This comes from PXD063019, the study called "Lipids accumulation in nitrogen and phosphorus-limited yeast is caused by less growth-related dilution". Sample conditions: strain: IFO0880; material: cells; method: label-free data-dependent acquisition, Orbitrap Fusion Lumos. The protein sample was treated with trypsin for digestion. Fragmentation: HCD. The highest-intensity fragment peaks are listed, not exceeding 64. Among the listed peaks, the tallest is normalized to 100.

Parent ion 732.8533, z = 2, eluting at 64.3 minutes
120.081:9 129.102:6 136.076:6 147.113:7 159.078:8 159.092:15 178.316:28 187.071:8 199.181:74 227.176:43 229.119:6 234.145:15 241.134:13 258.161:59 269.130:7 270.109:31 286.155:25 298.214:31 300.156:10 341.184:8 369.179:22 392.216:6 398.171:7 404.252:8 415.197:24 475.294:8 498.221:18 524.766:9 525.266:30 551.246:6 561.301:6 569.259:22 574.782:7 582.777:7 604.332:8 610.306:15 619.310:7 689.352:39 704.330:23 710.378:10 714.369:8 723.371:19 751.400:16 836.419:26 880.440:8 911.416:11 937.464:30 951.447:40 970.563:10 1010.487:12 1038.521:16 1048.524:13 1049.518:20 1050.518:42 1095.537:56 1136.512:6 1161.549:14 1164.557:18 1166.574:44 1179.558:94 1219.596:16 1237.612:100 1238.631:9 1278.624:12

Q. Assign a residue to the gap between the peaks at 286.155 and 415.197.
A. The spacing comes out at 129.042. That corresponds to glutamate (E), residue mass 129.043.

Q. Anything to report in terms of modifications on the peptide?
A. No modification to report.

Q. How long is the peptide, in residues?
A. 13 residues.

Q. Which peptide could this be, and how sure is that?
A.
1) WVEVDFPEATGSK (confident)

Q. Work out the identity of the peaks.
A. 1179.558 [y11], 258.161 [a2], 1050.518 [y10], 951.447 [y9], 689.352 [y7], 836.419 [y8], 286.155 [b2], 415.197 [b3], 234.145 [y2], 159.092 [W immonium], 1161.549 [y11-18], 1278.624 [y12], 120.081 [F immonium], 147.113 [y1], 392.216 [y4], 129.102 [y1-18]

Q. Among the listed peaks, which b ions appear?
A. b2 and b3.

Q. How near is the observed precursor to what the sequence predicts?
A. Calc. m/z 732.8539, error -0.8 ppm.